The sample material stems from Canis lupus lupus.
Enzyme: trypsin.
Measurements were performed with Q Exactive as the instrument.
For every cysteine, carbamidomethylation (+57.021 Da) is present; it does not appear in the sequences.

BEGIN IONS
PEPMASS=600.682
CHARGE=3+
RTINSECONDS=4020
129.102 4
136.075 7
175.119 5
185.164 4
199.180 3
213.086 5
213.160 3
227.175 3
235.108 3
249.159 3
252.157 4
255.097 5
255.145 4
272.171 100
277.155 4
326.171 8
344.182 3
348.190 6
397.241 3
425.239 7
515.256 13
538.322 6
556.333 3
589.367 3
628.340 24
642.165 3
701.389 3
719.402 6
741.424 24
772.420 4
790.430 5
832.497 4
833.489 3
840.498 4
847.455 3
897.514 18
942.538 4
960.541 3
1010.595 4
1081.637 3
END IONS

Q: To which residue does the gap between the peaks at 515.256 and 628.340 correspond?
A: Observed 113.084, residue mass 113.084, matched to leucine or isoleucine (L/I).

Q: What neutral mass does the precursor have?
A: Using (m/z − 1.00728) × 3, the mass is 1799.024 Da.

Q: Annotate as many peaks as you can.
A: y1 +R = 175.119, y2 +P = 272.171, y4 +QD = 515.256, y5 +L = 628.340, y6 +I = 741.424, y7 +V = 840.498, y8 +G = 897.514, y9 +L = 1010.595, y10 +A = 1081.637, b3 +ETL = 344.182, b5 +VL = 556.333, b6 +Y = 719.402, b7 +A = 790.430, b9 +LG = 960.541, y2-NH3 = 255.145, b2-H2O = 213.086, b3-H2O = 326.171, b4-H2O = 425.239, b5-H2O = 538.322, b6-H2O = 701.389, b7-H2O = 772.420, internal LV-CO = 185.164, internal IL-CO = 199.180, internal LV = 213.160, internal IL = 227.175, internal YA = 235.108, internal LY-CO = 249.159, internal LY = 277.155, internal LYA = 348.190, imm. Y = 136.075

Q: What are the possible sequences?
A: ETLVLYALGVILQDPR
Confidence in the match: 99%